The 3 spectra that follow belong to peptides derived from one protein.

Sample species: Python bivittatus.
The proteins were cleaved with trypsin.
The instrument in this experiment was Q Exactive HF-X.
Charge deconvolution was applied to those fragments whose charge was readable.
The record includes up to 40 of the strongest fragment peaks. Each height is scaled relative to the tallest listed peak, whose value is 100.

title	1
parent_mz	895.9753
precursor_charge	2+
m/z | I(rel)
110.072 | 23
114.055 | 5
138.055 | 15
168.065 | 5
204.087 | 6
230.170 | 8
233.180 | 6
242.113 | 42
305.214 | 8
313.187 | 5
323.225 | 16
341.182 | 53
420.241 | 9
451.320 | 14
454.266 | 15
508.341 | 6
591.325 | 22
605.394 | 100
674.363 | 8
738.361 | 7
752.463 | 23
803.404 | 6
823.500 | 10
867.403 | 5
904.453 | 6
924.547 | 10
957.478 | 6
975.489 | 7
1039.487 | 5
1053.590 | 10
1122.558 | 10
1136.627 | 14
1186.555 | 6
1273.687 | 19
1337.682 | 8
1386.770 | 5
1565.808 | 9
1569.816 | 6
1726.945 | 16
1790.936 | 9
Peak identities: imm. H (110.072), b1+ (114.055), b2+ (242.113), tag ion (305.214), a3+ (313.187), b3+ (341.182), y1+ (451.320), b4+ (454.266), y2+ (508.341), b5+ (591.325), y3+ (605.394), b6-CH4SO+ (674.363), b6+ (738.361), y4+ (752.463), b7-CH4SO+ (803.404), y5+ (823.500), b7+ (867.403), b8-CH4SO+ (904.453), y6+ (924.547), b9-CH4SO+ (975.489), b9+ (1039.487), y7+ (1053.590), b10-CH4SO+ (1122.558), y8-CH4SO+ (1136.627), b10+ (1186.555), y9-CH4SO+ (1273.687), y9+ (1337.682), y10-CH4SO+ (1386.770), prec+ (1790.936)
Peptide: (ac)-AQVLHM(ox)ETAFPGK(tmtpro) (confidence 0.99)

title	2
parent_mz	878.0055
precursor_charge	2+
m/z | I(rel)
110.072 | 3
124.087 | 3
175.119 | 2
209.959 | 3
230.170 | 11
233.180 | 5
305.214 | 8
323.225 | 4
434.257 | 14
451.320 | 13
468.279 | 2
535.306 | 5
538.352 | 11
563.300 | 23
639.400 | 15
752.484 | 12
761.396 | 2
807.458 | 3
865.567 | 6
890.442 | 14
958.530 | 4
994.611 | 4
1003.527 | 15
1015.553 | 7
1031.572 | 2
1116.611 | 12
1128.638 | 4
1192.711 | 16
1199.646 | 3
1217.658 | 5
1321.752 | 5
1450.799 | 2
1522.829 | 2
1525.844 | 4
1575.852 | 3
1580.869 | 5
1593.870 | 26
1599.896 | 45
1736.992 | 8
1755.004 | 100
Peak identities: tag ion (305.214), b1+ (434.257), y1+ (451.320), a2+ (535.306), y2+ (538.352), b2+ (563.300), y3+ (639.400), y4+ (752.484), b4+ (761.396), y5+ (865.567), b5+ (890.442), y6+ (994.611), b6+ (1003.527), b7+ (1116.611), y8+ (1192.711), b8-H2O+ (1199.646), b8+ (1217.658), y9+ (1321.752), prec+ (1755.004)
Peptide: (tmtpro)-EEPTEILTSK(tmtpro) (confidence 0.99)

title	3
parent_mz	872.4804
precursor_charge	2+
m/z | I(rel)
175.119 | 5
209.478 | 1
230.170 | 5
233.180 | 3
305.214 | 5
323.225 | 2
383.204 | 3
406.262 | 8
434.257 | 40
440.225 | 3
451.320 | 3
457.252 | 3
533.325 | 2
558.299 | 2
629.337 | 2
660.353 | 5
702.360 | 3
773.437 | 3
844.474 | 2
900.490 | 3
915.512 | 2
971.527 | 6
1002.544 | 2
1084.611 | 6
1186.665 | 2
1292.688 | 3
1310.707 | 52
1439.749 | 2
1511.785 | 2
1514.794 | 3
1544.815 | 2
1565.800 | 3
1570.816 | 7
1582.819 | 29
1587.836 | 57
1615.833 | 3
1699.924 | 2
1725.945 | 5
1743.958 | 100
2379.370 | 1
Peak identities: y1+ (175.119), tag ion (305.214), y3-NH3+ (383.204), a1+ (406.262), b1+ (434.257), y4-NH3+ (440.225), y4+ (457.252), y5+ (558.299), y6+ (629.337), b3+ (660.353), b4+ (773.437), b5+ (844.474), y9+ (900.490), b6+ (915.512), y10+ (971.527), b7+ (1002.544), y11+ (1084.611), b9+ (1186.665), y13-H2O+ (1292.688), y13+ (1310.707), prec+ (1743.958)
Peptide: (tmtpro)-EPEIAASIATGPQR (confidence 0.99)

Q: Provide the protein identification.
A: KN motif and ankyrin repeat domain-containing protein 2 (KANK2, A0A9F5N3A5).

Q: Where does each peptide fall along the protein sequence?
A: AQVLHMETAFPGK (2-14), EPEIAASIATGPQR (428-441), EEPTEILTSK (576-585).

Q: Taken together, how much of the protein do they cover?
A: covered=37; length=927 residues; coverage=4%